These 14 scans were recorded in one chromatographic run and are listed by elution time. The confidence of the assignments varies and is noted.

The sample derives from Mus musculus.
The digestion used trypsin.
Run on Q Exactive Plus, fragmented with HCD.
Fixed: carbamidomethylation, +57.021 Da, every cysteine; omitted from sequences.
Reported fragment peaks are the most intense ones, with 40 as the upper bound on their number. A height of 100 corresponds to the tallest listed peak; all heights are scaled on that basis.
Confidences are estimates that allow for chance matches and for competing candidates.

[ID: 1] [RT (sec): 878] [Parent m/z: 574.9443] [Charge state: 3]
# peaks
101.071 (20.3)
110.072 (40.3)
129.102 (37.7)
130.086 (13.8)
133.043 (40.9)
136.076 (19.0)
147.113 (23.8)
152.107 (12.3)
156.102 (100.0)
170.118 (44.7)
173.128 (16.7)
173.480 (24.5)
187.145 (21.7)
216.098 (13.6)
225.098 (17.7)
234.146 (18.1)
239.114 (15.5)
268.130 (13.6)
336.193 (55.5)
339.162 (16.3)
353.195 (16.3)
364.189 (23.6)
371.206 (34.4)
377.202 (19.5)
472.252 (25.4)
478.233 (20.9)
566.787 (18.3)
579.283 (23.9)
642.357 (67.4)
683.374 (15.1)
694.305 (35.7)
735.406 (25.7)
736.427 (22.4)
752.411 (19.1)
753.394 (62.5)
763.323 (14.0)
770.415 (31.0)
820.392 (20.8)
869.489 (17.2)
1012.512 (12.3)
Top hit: K(lac)YNTDCVQGLTHSK (highly likely)
Assignments:
* 101.07 = imm. Q
* 110.07 = imm. H
* 129.10 = y1-H2O+
* 130.09 = y1-NH3+
* 133.04 = imm. C(cam)
* 136.08 = imm. Y
* 147.11 = y1+
* 173.13 = a1+
* 216.10 = internal-NT
* 225.10 = internal-HS
* 234.15 = y2+
* 239.11 = internal-TH
* 336.19 = a2+
* 353.20 = y3-H2O+
* 364.19 = b2+
* 371.21 = y3+
* 377.20 = y7-NH3++
* 472.25 = y4+
* 478.23 = b3+
* 579.28 = b4+
* 642.36 = y6+
* 694.31 = b5+
* 752.41 = y7-H2O+
* 753.39 = y7-NH3+
* 770.42 = y7+
* 869.49 = y8+

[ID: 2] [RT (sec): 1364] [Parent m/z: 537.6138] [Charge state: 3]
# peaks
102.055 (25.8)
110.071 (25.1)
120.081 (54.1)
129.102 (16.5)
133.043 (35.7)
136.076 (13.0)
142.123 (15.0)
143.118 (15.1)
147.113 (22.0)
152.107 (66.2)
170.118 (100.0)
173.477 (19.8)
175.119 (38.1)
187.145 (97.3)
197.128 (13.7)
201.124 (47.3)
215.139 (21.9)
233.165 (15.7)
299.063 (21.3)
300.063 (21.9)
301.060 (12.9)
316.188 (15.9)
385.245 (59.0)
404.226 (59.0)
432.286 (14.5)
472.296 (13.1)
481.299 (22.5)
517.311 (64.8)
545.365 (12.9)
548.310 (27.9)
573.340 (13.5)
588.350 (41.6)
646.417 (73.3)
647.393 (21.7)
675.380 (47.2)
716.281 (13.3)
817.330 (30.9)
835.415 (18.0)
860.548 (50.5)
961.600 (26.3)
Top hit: AVK(hib)YVECSALTQR (highly likely)
Assignments:
* 102.06 = imm. E
* 133.04 = imm. C(cam)
* 136.08 = imm. Y
* 143.12 = a2+
* 175.12 = y1+
* 385.25 = b3+
* 404.23 = y3+
* 517.31 = y4+
* 548.31 = b4+
* 588.35 = y5+
* 675.38 = y6+
* 835.42 = y7+

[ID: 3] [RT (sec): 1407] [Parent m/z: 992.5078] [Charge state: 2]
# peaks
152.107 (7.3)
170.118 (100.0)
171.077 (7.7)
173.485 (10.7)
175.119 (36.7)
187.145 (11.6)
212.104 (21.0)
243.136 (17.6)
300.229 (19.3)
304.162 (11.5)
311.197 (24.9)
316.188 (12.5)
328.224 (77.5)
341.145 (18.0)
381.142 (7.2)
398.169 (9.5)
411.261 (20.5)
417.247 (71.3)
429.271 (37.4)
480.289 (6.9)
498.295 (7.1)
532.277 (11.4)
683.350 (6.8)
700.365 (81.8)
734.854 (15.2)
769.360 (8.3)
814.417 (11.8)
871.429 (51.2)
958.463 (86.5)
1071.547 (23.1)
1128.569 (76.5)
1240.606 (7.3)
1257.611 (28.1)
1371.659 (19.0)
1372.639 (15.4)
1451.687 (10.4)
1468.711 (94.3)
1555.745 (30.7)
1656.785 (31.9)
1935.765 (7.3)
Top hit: LK(hib)TSPNEGLSGNPADLER (highly likely)
Assignments:
* 175.12 = y1+
* 212.10 = internal-PN
* 243.14 = internal-LE
* 300.23 = a2+
* 304.16 = y2+
* 311.20 = b2-NH3+
* 316.19 = internal-K(hib)T
* 328.22 = b2+
* 341.15 = internal-PNE
* 398.17 = internal-PNEG
* 411.26 = b3-H2O+
* 417.25 = y3+
* 429.27 = b3+
* 498.30 = b4-H2O+
* 532.28 = y4+
* 700.37 = y6+
* 734.85 = y14++
* 871.43 = y8+
* 958.46 = y9+
* 1071.55 = y10+
* 1128.57 = y11+
* 1257.61 = y12+
* 1371.66 = y13+
* 1451.69 = y14-NH3+
* 1468.71 = y14+
* 1555.75 = y15+
* 1656.79 = y16+

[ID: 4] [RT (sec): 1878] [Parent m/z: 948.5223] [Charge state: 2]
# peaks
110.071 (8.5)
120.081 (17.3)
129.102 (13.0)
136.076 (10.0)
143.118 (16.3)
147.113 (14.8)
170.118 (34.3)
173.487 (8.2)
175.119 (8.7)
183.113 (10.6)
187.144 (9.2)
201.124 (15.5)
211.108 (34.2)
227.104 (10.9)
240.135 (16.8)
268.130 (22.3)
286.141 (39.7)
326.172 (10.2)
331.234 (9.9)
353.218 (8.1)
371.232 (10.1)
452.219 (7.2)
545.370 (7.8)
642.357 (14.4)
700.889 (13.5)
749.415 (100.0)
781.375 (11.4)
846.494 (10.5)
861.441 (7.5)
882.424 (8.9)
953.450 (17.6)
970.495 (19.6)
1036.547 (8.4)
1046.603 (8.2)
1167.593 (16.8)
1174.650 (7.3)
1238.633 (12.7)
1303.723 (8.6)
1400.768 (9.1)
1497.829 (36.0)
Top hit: EVGIPPEQSLETAK(hib)AIK (highly likely)
Assignments:
* 129.10 = y1-H2O+
* 147.11 = y1+
* 201.12 = a2+
* 211.11 = b2-H2O+
* 227.10 = internal-PE
* 268.13 = b3-H2O+
* 286.14 = b3+
* 331.23 = y3+
* 452.22 = internal-PPEQ
* 545.37 = y4+
* 700.89 = y12++
* 749.42 = y13++
* 846.49 = y7+
* 1046.60 = y9+
* 1174.65 = y10+
* 1303.72 = y11+
* 1400.77 = y12+
* 1497.83 = y13+

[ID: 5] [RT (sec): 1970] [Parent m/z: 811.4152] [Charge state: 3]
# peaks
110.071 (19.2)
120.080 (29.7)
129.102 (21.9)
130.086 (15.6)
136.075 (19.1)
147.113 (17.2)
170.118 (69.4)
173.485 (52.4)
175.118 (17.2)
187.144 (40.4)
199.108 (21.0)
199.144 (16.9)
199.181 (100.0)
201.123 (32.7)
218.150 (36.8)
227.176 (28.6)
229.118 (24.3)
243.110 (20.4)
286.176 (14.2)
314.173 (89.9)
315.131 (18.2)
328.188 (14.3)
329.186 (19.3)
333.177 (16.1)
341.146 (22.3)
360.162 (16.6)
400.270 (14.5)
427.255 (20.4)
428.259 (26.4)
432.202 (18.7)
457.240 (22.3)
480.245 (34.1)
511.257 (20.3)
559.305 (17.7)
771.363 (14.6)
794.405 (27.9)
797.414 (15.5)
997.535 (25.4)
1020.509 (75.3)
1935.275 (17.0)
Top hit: LIGDAAK(hib)NQVAMNPQ(deam)NTVFDAK (less likely)
Assignments:
* 120.08 = imm. F
* 129.10 = y1-H2O+
* 130.09 = y1-NH3+
* 147.11 = y1+
* 199.18 = a2+
* 201.12 = y2-NH3+
* 218.15 = y2+
* 227.18 = b2+
* 315.13 = internal-GDAA
* 333.18 = y3+
* 341.15 = internal-NPQ(deam)
* 457.24 = internal-K(hib)NQ
* 480.25 = y4+
* 794.41 = y7+
* 997.54 = b9+
* 1020.51 = y9+

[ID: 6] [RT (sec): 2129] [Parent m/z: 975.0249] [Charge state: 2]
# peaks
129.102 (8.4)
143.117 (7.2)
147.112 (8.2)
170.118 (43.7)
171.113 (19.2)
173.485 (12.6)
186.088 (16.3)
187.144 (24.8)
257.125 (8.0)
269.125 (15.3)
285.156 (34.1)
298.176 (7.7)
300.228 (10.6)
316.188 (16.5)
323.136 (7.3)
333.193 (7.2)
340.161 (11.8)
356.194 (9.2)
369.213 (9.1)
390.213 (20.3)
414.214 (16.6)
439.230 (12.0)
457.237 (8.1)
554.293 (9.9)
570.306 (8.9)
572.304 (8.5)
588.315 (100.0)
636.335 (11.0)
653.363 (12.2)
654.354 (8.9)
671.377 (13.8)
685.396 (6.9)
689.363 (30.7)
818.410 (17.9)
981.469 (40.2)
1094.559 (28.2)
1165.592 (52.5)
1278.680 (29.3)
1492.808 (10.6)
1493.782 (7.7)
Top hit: VANATK(hib)IALYETPTGWK (highly likely)
Assignments:
* 129.10 = y1-H2O+
* 143.12 = a2+
* 147.11 = y1+
* 171.11 = b2+
* 186.09 = internal-AN
* 257.13 = internal-ANA
* 285.16 = b3+
* 298.18 = internal-TK(hib)-H2O
* 316.19 = internal-TK(hib)
* 333.19 = y2+
* 356.19 = b4+
* 390.21 = y3+
* 439.23 = b5-H2O+
* 457.24 = b5+
* 570.31 = y5-H2O+
* 588.32 = y5+
* 653.36 = b6-H2O+
* 654.35 = b6-NH3+
* 671.38 = b6+
* 689.36 = y6+
* 818.41 = y7+
* 981.47 = y8+
* 1094.56 = y9+
* 1165.59 = y10+
* 1278.68 = y11+
* 1492.81 = y12+

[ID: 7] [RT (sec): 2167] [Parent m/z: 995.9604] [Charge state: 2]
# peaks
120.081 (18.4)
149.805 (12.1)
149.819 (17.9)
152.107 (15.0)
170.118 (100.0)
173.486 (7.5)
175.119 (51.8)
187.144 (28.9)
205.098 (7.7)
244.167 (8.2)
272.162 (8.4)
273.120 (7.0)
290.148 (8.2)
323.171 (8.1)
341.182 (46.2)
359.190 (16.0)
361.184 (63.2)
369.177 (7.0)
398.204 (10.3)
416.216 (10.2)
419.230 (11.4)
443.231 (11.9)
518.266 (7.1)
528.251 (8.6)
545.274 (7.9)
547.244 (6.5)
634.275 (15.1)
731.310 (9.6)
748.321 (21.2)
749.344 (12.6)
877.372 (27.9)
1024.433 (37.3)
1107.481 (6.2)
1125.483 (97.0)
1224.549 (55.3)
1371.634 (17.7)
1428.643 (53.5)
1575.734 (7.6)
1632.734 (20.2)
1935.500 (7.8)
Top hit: GSK(hib)GFGFVTFENSADADR (highly likely)
Assignments:
* 120.08 = imm. F
* 175.12 = y1+
* 205.10 = internal-GF
* 244.17 = internal-K(hib)G-CO
* 272.16 = internal-K(hib)G
* 273.12 = y2-NH3+
* 290.15 = y2+
* 341.18 = b3-H2O+
* 359.19 = b3+
* 361.18 = y3+
* 398.20 = b4-H2O+
* 416.22 = b4+
* 419.23 = internal-K(hib)GF
* 545.27 = b5-H2O+
* 547.24 = y5+
* 634.28 = y6+
* 731.31 = y7-NH3+
* 748.32 = y7+
* 749.34 = b14-H2O++
* 877.37 = y8+
* 1024.43 = y9+
* 1107.48 = y10-H2O+
* 1125.48 = y10+
* 1224.55 = y11+
* 1371.63 = y12+
* 1428.64 = y13+
* 1575.73 = y14+
* 1632.73 = y15+

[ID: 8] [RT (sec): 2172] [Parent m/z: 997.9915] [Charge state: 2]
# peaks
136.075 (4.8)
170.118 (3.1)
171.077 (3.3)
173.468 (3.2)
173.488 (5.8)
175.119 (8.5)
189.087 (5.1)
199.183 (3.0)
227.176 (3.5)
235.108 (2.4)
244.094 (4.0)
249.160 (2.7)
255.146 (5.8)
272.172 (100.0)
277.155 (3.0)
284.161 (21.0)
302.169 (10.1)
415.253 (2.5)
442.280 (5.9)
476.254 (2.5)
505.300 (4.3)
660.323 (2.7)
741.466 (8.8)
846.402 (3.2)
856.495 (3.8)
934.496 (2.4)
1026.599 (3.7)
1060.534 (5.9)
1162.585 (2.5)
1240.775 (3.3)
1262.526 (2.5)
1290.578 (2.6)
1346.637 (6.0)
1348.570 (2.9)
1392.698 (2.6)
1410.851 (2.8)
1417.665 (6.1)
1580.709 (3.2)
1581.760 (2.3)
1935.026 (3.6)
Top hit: STILYAGNDK(hib)WCLDPR (highly likely)
Assignments:
* 136.08 = imm. Y
* 171.08 = b2-H2O+
* 175.12 = y1+
* 189.09 = b2+
* 199.18 = internal-IL-CO
* 227.18 = internal-IL
* 235.11 = internal-YA
* 249.16 = internal-LY-CO
* 255.15 = y2-NH3+
* 272.17 = y2+
* 277.16 = internal-LY
* 284.16 = b3-H2O+
* 302.17 = b3+
* 415.25 = b4+
* 660.32 = y5+
* 846.40 = y6+
* 1060.53 = y7+
* 1346.64 = y10+
* 1417.67 = y11+
* 1580.71 = y12+

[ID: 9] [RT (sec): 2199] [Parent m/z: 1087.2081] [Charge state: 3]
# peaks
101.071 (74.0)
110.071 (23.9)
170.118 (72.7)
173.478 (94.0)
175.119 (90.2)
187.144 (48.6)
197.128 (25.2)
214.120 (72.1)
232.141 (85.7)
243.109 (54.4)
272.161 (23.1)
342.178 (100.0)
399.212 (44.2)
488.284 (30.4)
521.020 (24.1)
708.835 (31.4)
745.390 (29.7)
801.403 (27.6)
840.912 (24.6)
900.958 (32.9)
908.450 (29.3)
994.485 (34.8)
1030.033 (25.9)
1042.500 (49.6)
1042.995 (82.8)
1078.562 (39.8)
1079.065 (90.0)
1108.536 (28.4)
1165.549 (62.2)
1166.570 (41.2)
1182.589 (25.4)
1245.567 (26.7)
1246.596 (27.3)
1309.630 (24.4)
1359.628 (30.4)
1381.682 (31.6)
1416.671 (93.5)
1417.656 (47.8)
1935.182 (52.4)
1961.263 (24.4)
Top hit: VNQIGSVTESLQACK(hib)LAQSNGWGVM(ox)VSHR picked at isotope +1 (less likely); else VNQIGSVTESIQACK(hib)LAQSNGWGVM(ox)VSHR picked at isotope +1 (less likely)
The sequence fits with Ile and with Leu.
Assignments, assuming the first:
* 101.07 = imm. Q
* 110.07 = imm. H
* 175.12 = y1+
* 214.12 = b2+
* 342.18 = b3+
* 399.21 = y3+
* 801.40 = y7+
* 1245.57 = y11+

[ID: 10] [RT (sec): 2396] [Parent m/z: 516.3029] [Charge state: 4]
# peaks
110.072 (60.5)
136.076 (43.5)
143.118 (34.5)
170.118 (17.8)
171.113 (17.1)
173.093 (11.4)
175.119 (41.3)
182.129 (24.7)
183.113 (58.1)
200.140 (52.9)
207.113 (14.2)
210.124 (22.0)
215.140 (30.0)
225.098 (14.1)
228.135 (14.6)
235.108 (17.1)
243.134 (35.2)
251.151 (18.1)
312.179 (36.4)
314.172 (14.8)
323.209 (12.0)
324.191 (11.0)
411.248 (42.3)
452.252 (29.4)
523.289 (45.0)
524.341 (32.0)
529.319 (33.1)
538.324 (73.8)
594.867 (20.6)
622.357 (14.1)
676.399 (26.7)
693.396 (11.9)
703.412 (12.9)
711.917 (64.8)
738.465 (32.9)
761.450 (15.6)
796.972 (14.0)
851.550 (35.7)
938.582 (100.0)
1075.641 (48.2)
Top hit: QVLEAVAYLHSLK(hib)IVHR (highly likely)
Assignments:
* 110.07 = imm. H
* 136.08 = imm. Y
* 143.12 = internal-AV-CO
* 171.11 = internal-AV
* 175.12 = y1+
* 200.14 = a2+
* 207.11 = internal-AY-CO
* 210.12 = b2-H2O+
* 215.14 = internal-LE-CO
* 225.10 = internal-HS
* 228.14 = b2+
* 235.11 = internal-AY
* 243.13 = internal-LE
* 251.15 = internal-LH
* 312.18 = y2+
* 314.17 = internal-LEA
* 323.21 = b3-H2O+
* 324.19 = b3-NH3+
* 411.25 = y3+
* 452.25 = b4-H2O+
* 523.29 = b5-H2O+
* 529.32 = y8-H2O++
* 538.32 = y8++
* 594.87 = y9++
* 622.36 = b6-H2O+
* 676.40 = y10++
* 693.40 = b7-H2O+
* 711.92 = y11++
* 738.47 = y5+
* 761.45 = y12++
* 796.97 = y13++
* 851.55 = y6+
* 938.58 = y7+
* 1075.64 = y8+

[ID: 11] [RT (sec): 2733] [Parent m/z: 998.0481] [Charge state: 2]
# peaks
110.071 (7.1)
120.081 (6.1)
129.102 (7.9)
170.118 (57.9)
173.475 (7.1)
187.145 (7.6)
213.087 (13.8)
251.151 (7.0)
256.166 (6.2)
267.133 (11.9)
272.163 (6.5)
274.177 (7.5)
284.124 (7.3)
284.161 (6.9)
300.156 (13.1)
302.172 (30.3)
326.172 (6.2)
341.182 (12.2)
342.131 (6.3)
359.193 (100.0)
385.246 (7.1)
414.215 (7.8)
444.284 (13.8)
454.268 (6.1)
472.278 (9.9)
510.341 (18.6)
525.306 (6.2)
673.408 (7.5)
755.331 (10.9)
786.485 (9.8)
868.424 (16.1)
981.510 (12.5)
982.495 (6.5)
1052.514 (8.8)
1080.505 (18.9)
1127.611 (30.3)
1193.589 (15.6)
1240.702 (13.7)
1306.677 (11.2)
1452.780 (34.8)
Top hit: SK(hib)GLAPDLPEDLYHLIK (highly likely)
Assignments:
* 110.07 = imm. H
* 129.10 = y1-H2O+
* 213.09 = internal-PD
* 251.15 = internal-HL
* 272.16 = internal-K(hib)G
* 274.18 = a2+
* 284.12 = internal-APD
* 284.16 = b2-H2O+
* 302.17 = b2+
* 326.17 = internal-PDL
* 341.18 = b3-H2O+
* 342.13 = internal-PED
* 359.19 = b3+
* 385.25 = internal-K(hib)GL
* 414.22 = internal-LYH
* 444.28 = a4+
* 454.27 = b4-H2O+
* 472.28 = b4+
* 510.34 = y4+
* 525.31 = b5-H2O+
* 673.41 = y5+
* 786.49 = y6+
* 1127.61 = y9+
* 1240.70 = y10+
* 1452.78 = y12+

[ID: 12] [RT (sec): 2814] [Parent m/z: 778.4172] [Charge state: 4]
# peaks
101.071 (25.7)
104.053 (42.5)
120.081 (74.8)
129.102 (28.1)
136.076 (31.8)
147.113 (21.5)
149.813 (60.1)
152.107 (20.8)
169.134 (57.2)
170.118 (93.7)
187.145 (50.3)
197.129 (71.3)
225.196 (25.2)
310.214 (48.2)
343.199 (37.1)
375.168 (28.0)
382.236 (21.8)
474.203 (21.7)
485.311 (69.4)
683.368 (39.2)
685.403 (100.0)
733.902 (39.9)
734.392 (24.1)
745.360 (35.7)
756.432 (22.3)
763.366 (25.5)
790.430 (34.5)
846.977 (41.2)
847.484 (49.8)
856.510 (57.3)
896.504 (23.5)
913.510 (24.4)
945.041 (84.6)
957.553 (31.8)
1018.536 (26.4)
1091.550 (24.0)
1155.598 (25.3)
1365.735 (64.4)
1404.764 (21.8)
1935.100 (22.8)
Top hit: ESGFAGK(hib)ISQMPVILTPLHFDRDPLQK (highly likely)
Assignments:
* 101.07 = imm. Q
* 104.05 = imm. M
* 120.08 = imm. F
* 129.10 = y1-H2O+
* 147.11 = y1+
* 169.13 = internal-PV-CO
* 197.13 = internal-PV
* 310.21 = internal-PVI
* 343.20 = internal-AGK(hib)
* 474.20 = b5-H2O+
* 485.31 = y4+
* 683.37 = y11++
* 733.90 = y12++
* 745.36 = b7-H2O+
* 756.43 = y6+
* 763.37 = b7+
* 790.43 = y13++
* 846.98 = y14++
* 847.48 = y14++ isotope
* 896.50 = y15++
* 945.04 = y16++
* 1018.54 = y8+
* 1091.55 = b10+
* 1155.60 = y9+
* 1365.74 = y11+

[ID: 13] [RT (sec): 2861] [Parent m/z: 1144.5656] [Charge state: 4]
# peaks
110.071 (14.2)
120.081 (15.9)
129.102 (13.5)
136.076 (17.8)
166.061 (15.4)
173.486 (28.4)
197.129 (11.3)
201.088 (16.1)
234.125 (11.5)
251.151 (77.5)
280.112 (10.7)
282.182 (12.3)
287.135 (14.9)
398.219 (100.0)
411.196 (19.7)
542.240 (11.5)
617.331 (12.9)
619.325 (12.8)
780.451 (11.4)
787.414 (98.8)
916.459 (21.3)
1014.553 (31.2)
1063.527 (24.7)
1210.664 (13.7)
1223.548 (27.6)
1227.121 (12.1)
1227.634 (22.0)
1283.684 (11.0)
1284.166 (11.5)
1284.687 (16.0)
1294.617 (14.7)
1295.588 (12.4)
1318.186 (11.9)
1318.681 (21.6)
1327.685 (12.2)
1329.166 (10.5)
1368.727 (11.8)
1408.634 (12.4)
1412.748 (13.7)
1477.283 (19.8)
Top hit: IHFPLATYAPVISAEK(hib)AYHEQ(deam)LSVAEITNACFEPANQMVK (less likely); else IHFPLATYAPVISAEK(hib)AYHEQLSVAEITNACFEPANQMVK picked at isotope +1 (less likely)
The 1 Da shift has two readings: isotope or deamidation.
Assignments, assuming the first:
* 110.07 = imm. H
* 120.08 = imm. F
* 129.10 = y1-H2O+
* 136.08 = imm. Y
* 197.13 = internal-PV
* 201.09 = internal-AE
* 251.15 = b2+
* 282.18 = internal-PLA
* 287.14 = internal-TNA
* 398.22 = b3+
* 542.24 = internal-PANQM
* 617.33 = internal-PLATYA
* 619.33 = y5+
* 780.45 = b7+
* 787.41 = y7+
* 916.46 = y8+
* 1014.55 = b9+
* 1063.53 = y9+
* 1210.66 = b11+
* 1223.55 = y10+
* 1227.63 = b21++
* 1284.17 = b22++
* 1318.68 = b23-H2O++
* 1327.69 = b23++
* 1408.63 = y12+
* 1412.75 = b25++

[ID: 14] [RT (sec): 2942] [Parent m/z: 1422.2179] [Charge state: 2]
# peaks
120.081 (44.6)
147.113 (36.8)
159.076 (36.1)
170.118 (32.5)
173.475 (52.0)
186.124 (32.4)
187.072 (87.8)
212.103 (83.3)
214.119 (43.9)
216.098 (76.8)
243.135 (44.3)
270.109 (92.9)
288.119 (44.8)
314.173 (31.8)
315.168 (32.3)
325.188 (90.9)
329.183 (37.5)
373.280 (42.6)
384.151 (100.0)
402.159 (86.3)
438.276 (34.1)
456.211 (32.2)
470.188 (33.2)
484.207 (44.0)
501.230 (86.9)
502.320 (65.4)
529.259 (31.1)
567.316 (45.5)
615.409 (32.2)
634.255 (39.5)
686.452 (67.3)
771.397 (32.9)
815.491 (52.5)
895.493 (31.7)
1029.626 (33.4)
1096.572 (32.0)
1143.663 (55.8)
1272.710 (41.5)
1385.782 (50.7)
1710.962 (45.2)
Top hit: DATNVGDEGGFAPNILENK(hib)EALELLK (highly likely)
Assignments:
* 120.08 = imm. F
* 147.11 = y1+
* 159.08 = a2+
* 186.12 = internal-NV-CO
* 187.07 = b2+
* 212.10 = internal-PN
* 214.12 = internal-NV
* 216.10 = internal-TN
* 243.14 = internal-LE
* 270.11 = b3-H2O+
* 288.12 = b3+
* 314.17 = internal-EAL
* 315.17 = internal-TNV
* 325.19 = internal-PNI
* 329.18 = internal-NK(hib)
* 373.28 = y3+
* 384.15 = b4-H2O+
* 402.16 = b4+
* 484.21 = b5-NH3+
* 501.23 = b5+
* 502.32 = y4+
* 529.26 = internal-NK(hib)EA
* 567.32 = internal-PNILE
* 615.41 = y5+
* 686.45 = y6+
* 815.49 = y7+
* 1029.63 = y8+
* 1143.66 = y9+
* 1272.71 = y10+
* 1385.78 = y11+